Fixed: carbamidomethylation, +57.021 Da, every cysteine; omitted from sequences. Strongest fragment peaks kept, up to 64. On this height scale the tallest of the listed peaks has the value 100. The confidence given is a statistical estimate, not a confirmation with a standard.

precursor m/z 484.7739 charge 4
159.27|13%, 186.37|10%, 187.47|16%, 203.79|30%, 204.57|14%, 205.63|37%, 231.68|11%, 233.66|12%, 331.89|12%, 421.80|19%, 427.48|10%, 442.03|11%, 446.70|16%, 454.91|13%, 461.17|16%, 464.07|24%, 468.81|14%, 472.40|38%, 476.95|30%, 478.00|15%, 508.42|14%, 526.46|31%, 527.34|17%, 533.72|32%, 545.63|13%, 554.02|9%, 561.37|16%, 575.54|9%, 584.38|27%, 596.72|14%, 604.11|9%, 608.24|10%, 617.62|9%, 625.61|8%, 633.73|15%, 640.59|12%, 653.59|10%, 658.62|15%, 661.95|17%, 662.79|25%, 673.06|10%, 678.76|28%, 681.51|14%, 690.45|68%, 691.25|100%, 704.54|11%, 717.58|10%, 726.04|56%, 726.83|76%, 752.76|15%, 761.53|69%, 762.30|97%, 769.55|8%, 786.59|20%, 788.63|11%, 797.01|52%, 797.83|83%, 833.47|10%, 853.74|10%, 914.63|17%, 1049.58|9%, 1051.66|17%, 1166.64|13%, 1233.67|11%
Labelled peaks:
y5: 545.63
y6 +L: 658.62
y7 +Q: 786.59
y8 +K: 914.63
y9 +H: 1051.66
y9^2: 526.46
y10 +D: 1166.64
y11^2 +V: 633.73
y12^2 +G: 661.95
y13^2 +G: 690.45
y14^2 +A: 726.04
y15^2 +A: 761.53
y16^2 +A: 797.01
y17^2 +L: 853.74
y7-NH3: 769.55
Possible sequences:
#1 MVLAAAGGVDHKQLVDLAK	0.99
PTMs: none | Share of listed intensity explained: 28% | From protein: Cytochrome b-c1 complex subunit 1, mitochondrial (UQCRC1, A0A6J0TZD8) | Species: Pogona vitticeps | Neutral mass: 1935.066 Da | Order not shown by the fragments: M1-V2, V15-K19

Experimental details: The specimen is from Pogona vitticeps. The digesting enzyme was trypsin. Spectrometer: Orbitrap Fusion Lumos. The fragment scans are low resolution (about ±0.5 m/z).